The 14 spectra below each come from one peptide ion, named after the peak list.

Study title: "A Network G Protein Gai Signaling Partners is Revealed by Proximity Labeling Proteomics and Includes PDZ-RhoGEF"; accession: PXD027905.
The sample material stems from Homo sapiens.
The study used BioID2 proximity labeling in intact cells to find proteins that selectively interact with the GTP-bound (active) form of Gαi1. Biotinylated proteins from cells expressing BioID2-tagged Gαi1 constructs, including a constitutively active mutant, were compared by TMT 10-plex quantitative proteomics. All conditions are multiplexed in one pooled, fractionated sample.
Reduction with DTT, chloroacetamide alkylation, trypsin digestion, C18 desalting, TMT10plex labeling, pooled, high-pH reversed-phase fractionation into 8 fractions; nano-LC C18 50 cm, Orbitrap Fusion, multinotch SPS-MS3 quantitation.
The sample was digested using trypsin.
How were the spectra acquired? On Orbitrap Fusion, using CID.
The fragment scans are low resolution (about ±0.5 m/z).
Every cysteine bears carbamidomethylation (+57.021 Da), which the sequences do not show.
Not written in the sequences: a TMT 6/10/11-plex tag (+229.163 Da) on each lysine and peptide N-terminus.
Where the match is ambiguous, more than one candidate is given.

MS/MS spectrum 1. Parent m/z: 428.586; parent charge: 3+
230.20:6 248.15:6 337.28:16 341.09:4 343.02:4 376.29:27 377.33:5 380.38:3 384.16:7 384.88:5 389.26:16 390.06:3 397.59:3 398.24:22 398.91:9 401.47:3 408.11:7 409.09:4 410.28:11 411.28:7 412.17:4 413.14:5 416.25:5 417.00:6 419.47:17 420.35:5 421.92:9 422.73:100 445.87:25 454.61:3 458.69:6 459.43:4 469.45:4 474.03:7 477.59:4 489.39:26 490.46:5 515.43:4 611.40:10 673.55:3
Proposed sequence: FSM[+15.9949]PSLK
Match confidence: very strong
Peak identities: 422.73 = parent-H2O^3 | 376.29 = y(1) | 489.39 = y(2) | 398.24 = b(5)^2 | 389.26 = b(5)-H2O^2 | 337.28 = y(4)^2 | 611.40 = b(3) | 490.46 = y(2)+i | 673.55 = y(4)

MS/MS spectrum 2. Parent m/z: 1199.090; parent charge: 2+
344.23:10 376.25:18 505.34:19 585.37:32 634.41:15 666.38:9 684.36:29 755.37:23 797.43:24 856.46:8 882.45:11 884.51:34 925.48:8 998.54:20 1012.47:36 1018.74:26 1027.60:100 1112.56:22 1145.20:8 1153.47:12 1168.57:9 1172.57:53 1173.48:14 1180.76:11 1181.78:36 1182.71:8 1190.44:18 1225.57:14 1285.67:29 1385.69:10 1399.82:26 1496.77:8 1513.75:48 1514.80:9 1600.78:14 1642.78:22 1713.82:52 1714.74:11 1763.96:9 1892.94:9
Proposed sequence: NPGSVAENNLCSQYEEK
Match confidence: very strong
Peak identities: 1027.60 = y(16)^2 | 1172.57 = y(7) | 1713.82 = y(12) | 1513.75 = y(10) | 1012.47 = y(6) | 884.51 = b(7) | 585.37 = b(4) | 684.36 = b(5) | 1285.67 = y(8) | 1018.74 = y(16)-H2O^2 | 1399.82 = y(9) | 797.43 = y(4) | 755.37 = b(6) | 1112.56 = b(9) | 1642.78 = y(11) | 998.54 = b(8) | 505.34 = y(2) | 1190.44 = parent-H2O^2 | 376.25 = y(1) | 634.41 = y(3) | 1225.57 = b(10) | 1173.48 = y(7)+i | 1600.78 = b(13) | 1714.74 = y(12)+i | 1385.69 = b(11) | 344.23 = b(1) | 1763.96 = b(14) | 1892.94 = b(15) | 1514.80 = y(10)+i | 666.38 = b(5)-H2O | 925.48 = y(5) | 856.46 = a(7) | 1496.77 = y(10)-NH3

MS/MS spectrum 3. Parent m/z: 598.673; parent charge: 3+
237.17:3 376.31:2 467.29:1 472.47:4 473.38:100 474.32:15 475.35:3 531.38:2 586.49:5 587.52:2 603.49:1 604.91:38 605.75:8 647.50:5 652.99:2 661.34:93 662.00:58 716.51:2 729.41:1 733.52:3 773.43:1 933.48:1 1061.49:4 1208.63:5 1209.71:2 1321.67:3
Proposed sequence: MELLGCQFIPK
Match confidence: very strong
Peak identities: 473.38 = y(2) | 661.34 = b(9)^2 | 604.91 = b(8)^2 | 474.32 = y(2)+i | 586.49 = y(3) | 1208.63 = b(8) | 1061.49 = b(7) | 237.17 = y(2)^2 | 1321.67 = b(9) | 733.52 = y(4) | 587.52 = y(3)+i | 376.31 = y(1) | 1209.71 = b(8)+i | 933.48 = b(6) | 773.43 = b(5)

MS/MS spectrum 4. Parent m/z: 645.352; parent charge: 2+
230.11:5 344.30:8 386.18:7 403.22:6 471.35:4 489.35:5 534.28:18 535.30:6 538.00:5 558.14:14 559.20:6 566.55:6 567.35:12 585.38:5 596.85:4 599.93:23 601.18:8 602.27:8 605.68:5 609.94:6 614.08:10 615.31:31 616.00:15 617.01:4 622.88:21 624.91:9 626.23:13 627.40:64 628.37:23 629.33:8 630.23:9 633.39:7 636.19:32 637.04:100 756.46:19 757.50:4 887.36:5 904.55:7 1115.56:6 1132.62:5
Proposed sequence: RQLEACQR
Match confidence: strong
Peak identities: 627.40 = b(3) | 636.19 = parent-H2O^2 | 628.37 = b(3)+i | 756.46 = b(4) | 534.28 = y(4) | 386.18 = b(1) | 904.55 = y(7) | 1115.56 = b(7) | 535.30 = y(4)+i | 887.36 = y(7)-NH3 | 757.50 = b(4)+i

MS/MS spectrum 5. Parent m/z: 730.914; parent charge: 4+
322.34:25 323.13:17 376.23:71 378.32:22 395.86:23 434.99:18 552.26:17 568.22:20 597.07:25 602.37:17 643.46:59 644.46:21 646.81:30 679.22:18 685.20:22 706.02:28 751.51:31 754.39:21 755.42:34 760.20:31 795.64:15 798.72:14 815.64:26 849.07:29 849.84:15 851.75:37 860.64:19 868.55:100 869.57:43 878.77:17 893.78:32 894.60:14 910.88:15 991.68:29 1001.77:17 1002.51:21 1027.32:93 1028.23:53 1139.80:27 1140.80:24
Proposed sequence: GPTVGGGLPGIGVQGLEGNLQM[+15.9949]PGIK
Match confidence: strong
Peak identities: 868.55 = b(8) | 1027.32 = y(18)^2 | 376.23 = y(1) | 643.46 = y(4) | 869.57 = b(8)+i | 755.42 = b(7) | 893.78 = y(15)^2 | 751.51 = y(12)^2 | 646.81 = b(13)^2 | 1139.80 = b(22)^2 | 815.64 = y(13)^2 | 322.34 = y(4)^2 | 597.07 = b(12)^2 | 395.86 = y(5)^2 | 1002.51 = b(20)^2 | 644.46 = y(4)+i | 434.99 = b(8)^2 | 795.64 = b(16)^2

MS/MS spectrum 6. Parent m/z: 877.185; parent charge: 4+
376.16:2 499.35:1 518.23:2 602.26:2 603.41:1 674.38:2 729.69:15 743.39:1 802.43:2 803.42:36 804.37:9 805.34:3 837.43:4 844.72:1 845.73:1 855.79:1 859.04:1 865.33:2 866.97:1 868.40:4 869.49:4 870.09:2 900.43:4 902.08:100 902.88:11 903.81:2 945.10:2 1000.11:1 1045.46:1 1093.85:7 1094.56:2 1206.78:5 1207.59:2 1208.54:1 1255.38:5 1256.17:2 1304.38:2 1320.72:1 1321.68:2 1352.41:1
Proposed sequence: NQMAEPPPPEPPAGPSEVEQQLQAEAEHLR
Match confidence: strong
Peak identities: 902.08 = y(25)^3 | 803.42 = b(5) | 729.69 = y(20)^3 | 804.37 = b(5)+i | 1093.85 = y(20)^2 | 1255.38 = y(23)^2 | 1206.78 = y(22)^2 | 837.43 = y(23)^3 | 869.49 = y(24)^3 | 900.43 = b(6) | 1094.56 = b(8) | 945.10 = y(26)^3

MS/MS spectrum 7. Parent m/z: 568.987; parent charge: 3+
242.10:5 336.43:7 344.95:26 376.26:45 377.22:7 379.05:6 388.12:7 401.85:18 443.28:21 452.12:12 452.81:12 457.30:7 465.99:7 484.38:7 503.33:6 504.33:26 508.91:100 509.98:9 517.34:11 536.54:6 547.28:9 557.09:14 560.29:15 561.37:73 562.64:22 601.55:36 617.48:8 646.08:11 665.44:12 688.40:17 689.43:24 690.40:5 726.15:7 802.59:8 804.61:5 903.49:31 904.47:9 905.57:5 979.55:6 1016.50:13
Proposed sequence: VCQASQLQGQK
Match confidence: very strong
Peak identities: 508.91 = b(7)^2 | 561.37 = y(3) | 376.26 = y(1) | 601.55 = b(9)^2 | 903.49 = b(6) | 504.33 = y(2) | 689.43 = y(4) | 443.28 = b(6)-H2O^2 | 401.85 = y(5)^2 | 688.40 = b(4) | 1016.50 = b(7) | 452.12 = b(6)^2 | 665.44 = b(10)^2 | 904.47 = b(6)+i | 802.59 = y(5) | 617.48 = b(3) | 377.22 = y(1)+i | 465.99 = y(6)^2 | 690.40 = y(4)+i

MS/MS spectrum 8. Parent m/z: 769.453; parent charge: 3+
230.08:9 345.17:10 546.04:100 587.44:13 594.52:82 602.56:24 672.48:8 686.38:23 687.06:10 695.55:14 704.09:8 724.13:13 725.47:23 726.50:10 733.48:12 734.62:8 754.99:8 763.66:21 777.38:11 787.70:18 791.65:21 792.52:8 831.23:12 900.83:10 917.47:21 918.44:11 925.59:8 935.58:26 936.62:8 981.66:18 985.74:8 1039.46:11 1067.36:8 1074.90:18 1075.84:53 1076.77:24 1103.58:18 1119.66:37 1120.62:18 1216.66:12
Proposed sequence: DLSTSPKPSPIPSPVLGR
Match confidence: strong
Peak identities: 594.52 = b(7)^2 | 1119.66 = y(11) | 935.58 = y(9) | 686.38 = b(9)^2 | 725.47 = y(7) | 791.65 = b(11)^2 | 763.66 = parent-H2O^3 | 1120.62 = y(11)+i | 787.70 = y(13)^2 | 981.66 = y(17)^2 or b(15)^2 | 733.48 = b(5) | 831.23 = y(14)^2 or b(12)-H2O^2 | 345.17 = y(3) or b(1) | 726.50 = y(7)+i | 936.62 = y(9)+i

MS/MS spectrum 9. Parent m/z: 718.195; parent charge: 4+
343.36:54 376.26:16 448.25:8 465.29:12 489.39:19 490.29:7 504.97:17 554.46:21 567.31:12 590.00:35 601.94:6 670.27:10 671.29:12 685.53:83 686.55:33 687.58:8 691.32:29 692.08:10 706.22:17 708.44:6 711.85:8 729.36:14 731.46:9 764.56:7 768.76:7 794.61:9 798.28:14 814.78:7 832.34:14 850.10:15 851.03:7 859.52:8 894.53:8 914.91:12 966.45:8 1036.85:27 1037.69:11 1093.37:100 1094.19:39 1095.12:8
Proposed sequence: TLAGLPLLVAYKEDEIPVLK
Match confidence: strong
Peak identities: 1093.37 = y(15)^2 or b(16)^2 | 685.53 = y(4) | 343.36 = y(4)^2 or b(5)^2 | 590.00 = b(10)^2 | 686.55 = y(4)+i | 1036.85 = b(15)^2 | 554.46 = b(4)-H2O or b(9)^2 | 489.39 = y(2) | 504.97 = b(8)^2 | 376.26 = y(1) | 850.10 = b(12)^2 | 729.36 = y(15)^3 | 671.29 = b(11)^2 | 914.91 = b(13)^2 | 764.56 = b(6)-H2O | 490.29 = y(2)+i

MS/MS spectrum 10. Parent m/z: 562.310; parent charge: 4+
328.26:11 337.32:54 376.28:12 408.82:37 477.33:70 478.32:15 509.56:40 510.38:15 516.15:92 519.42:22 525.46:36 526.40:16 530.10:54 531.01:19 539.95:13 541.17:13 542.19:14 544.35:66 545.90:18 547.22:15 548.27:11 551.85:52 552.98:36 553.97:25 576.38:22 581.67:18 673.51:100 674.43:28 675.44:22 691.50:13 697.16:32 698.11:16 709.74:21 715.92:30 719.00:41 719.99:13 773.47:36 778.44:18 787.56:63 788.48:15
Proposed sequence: NKDNSTACSHPVTK
Match confidence: very strong
Peak identities: 673.51 = y(4) or a(2) | 516.15 = y(12)^3 | 477.33 = y(2) | 787.56 = b(10)^2 | 719.00 = b(9)^2 | 509.56 = b(5)^2 | 408.82 = b(3)^2 | 773.47 = y(12)^2 | 525.46 = b(10)^3 | 715.92 = y(11)^2 | 576.38 = y(3) | 778.44 = b(10)-H2O^2 | 478.32 = y(2)+i | 376.28 = y(1)

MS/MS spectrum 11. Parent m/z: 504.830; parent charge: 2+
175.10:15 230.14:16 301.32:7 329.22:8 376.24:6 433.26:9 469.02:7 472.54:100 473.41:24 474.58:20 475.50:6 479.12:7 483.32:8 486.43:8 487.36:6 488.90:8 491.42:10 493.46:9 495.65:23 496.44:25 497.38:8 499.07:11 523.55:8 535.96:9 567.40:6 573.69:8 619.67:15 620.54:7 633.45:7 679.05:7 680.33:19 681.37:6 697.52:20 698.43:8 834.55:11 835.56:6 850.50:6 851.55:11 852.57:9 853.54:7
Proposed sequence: VIALAHR
Match confidence: very strong
Peak identities: 495.65 = parent-H2O^2 | 697.52 = b(5) | 680.33 = y(6) | 175.10 = y(1) | 834.55 = b(6) | 698.43 = b(5)+i | 329.22 = b(1) | 301.32 = a(1) | 567.40 = y(5) | 835.56 = b(6)+i | 681.37 = y(6)+i

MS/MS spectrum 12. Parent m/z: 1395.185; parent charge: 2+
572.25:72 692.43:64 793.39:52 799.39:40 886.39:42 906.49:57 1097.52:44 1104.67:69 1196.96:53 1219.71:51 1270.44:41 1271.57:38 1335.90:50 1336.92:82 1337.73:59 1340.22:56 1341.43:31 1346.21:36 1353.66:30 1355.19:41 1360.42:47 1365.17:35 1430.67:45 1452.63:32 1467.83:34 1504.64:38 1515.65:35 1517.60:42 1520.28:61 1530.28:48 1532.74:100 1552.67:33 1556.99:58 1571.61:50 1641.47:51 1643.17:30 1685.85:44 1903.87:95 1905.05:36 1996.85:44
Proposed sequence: LGGDVQSPNCPSEDVVITPESFGR
Match confidence: strong
Peak identities: 1532.74 = y(14) | 1903.87 = y(17) | 572.25 = b(4) | 1104.67 = y(10) | 692.43 = y(6) | 906.49 = y(8) | 793.39 = y(7) | 1219.71 = y(11) | 1685.85 = b(14) | 1097.52 = b(9) | 1996.85 = b(17) | 886.39 = b(7) | 799.39 = b(6) | 1905.05 = y(17)+i | 1552.67 = b(13)-H2O

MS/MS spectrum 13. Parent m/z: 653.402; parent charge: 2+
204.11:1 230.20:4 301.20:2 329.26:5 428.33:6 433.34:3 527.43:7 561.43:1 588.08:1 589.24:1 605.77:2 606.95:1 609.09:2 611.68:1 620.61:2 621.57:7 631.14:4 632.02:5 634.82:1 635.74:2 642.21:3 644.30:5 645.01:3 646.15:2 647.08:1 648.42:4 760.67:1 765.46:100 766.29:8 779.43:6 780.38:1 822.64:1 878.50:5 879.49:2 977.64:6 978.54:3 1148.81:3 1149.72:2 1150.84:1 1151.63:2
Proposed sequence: VVCTAGLK
Match confidence: strong
Peak identities: 428.33 = b(2) | 977.64 = y(7) | 878.50 = y(6) | 329.26 = b(1) | 978.54 = y(7)+i | 879.49 = y(6)+i | 301.20 = a(1)

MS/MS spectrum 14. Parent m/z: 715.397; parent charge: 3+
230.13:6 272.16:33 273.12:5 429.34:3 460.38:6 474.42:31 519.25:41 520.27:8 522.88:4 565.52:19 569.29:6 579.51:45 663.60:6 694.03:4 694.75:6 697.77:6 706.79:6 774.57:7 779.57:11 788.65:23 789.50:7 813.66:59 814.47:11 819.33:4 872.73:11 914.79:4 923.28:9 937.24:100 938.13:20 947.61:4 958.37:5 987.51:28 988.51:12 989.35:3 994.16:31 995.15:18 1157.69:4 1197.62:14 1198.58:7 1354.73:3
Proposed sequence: SSDAKPLPASYPAEPR
Match confidence: very strong
Peak identities: 937.24 = b(14)^2 | 813.66 = y(13)^2 | 579.51 = b(7)^2 | 519.25 = b(3) | 272.16 = y(2) | 474.42 = b(5)^2 | 987.51 = y(9) | 788.65 = b(11)^2 | 1197.62 = y(11) | 988.51 = y(9)+i | 779.57 = b(11)-H2O^2 | 872.73 = b(13)^2 | 520.27 = b(3)+i | 1198.58 = y(11)+i | 569.29 = y(5) | 663.60 = b(9)^2 | 706.79 = b(10)^2 | 522.88 = b(6)^2 | 1157.69 = b(7) | 914.79 = y(15)^2 | 947.61 = b(5) | 819.33 = y(7)